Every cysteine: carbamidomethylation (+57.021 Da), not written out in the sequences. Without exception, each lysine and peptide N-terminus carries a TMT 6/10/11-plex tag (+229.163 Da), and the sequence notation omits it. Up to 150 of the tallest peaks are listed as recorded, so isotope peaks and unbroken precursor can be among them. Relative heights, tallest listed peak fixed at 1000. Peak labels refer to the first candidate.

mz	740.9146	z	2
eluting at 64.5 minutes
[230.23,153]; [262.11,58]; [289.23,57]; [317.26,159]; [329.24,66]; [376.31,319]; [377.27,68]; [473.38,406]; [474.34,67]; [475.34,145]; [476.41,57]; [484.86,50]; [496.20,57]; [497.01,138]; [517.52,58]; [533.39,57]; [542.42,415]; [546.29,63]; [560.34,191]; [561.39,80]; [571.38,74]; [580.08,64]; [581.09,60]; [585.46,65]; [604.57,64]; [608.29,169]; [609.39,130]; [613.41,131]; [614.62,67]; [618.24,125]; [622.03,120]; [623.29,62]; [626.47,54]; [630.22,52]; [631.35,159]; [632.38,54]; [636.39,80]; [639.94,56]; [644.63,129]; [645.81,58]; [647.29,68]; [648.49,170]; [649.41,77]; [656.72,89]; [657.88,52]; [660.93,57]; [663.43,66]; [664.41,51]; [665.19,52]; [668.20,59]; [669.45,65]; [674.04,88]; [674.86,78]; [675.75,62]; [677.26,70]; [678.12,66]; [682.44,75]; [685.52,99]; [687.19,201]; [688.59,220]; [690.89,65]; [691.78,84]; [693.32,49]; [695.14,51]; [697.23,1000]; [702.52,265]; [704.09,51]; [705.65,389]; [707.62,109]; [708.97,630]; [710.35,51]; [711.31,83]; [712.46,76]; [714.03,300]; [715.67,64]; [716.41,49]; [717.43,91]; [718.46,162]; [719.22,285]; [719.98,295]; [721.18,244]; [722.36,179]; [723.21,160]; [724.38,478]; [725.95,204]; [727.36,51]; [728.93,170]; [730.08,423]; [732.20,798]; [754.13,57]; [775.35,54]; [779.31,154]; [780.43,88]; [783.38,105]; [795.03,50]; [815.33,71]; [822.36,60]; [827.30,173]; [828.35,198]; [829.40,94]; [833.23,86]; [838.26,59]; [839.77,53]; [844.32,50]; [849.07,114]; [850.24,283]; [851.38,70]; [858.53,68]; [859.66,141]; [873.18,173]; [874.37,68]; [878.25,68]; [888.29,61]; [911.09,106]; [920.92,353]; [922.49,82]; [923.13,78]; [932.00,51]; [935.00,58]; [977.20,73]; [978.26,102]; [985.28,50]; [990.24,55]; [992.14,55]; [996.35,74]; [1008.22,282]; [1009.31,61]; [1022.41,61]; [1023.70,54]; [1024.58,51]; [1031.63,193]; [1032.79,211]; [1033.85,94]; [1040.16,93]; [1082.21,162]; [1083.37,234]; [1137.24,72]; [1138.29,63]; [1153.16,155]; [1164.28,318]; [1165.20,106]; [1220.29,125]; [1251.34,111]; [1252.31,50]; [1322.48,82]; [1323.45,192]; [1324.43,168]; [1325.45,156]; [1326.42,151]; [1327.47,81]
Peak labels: 376.31 [y1 +K] | 473.38 [y2 +P] | 560.34 [y3 +S] | 631.35 [y4 +A] | 702.52 [y5 +A] | 317.26 [b1 +S] | 648.49 [b4 +PFS] | 779.31 [b5 +M] | 542.42 [y3-H2O] | 613.41 [y4-H2O] | 289.23 [a1] | 533.39 [a3] | 732.20 [prec-H2O++] | 377.27 [y1 isotope] | 474.34 [y2 isotope] | 632.38 [y4 isotope] | 649.41 [b4 isotope] | 780.43 [b5 isotope]
First choice: SPFSMAASPK - confident, 99%
Mods: only the fixed ones
Formula: C61[13C]8H111N13[15N]2O18S
Monoisotopic mass: 1479.8161 Da
Mass error: -1.0 ppm
Cleavages seen: 7 of 9
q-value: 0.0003
Species: Homo sapiens
Precursor neutral mass: 1479.815 Da
Order taken from the database: P2-S4

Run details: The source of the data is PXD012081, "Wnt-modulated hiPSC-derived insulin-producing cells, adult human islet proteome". Sample organism: Homo sapiens. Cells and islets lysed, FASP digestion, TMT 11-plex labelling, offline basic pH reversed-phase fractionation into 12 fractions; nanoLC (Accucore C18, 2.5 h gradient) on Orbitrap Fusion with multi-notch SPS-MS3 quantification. Experimental condition: run type: fraction series; material: hiPSC-derived pancreatic endocrine cells and adult pancreatic islets (mixed in TMT pool); extract: basic pH reversed-phase peptide fraction. The digesting enzyme was trypsin. These are CID spectra acquired on Orbitrap Fusion. Fragment m/z values are accurate only to about 0.5.